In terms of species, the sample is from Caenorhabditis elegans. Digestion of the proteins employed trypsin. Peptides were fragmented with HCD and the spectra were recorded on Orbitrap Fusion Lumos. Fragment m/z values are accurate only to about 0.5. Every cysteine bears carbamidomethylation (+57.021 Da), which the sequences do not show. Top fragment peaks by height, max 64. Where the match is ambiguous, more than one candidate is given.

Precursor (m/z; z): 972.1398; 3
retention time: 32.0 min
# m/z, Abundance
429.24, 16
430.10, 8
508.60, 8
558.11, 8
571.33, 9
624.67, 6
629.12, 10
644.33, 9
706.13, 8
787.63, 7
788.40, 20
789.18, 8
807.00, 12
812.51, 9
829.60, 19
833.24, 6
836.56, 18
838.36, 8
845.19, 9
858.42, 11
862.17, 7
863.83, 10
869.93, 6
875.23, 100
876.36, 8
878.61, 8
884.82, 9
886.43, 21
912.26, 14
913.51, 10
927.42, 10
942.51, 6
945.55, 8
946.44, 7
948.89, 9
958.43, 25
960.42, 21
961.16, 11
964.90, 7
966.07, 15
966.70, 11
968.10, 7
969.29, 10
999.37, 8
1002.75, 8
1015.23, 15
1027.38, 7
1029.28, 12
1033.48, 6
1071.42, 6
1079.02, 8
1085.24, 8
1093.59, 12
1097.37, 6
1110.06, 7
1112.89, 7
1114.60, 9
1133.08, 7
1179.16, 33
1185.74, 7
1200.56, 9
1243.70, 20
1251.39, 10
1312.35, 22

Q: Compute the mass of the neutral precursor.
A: Using (m/z − 1.00728) × 3, the mass is 2913.398 Da.

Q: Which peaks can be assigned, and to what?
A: b3 429.24, b4 558.11, b10(2+) or b5 629.12, y5 644.33, y7-17 812.51, y7 829.60, y22(3+) 875.23, b7 886.43, b15-18(2+) 913.51, y8 or y16(2+) 958.43, b8 999.37, y17(2+) 1015.23, y18(2+) 1079.02, y20(2+) 1179.16, y10 1200.56, y21(2+) 1243.70, y22(2+) 1312.35

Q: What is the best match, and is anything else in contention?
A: {"YQHEAEQLQESLEEEIEGKNEILR": 0.99}

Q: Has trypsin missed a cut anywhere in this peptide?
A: Number missed: 1, directly after K19.

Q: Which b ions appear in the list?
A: b3, b4, b7 and b8.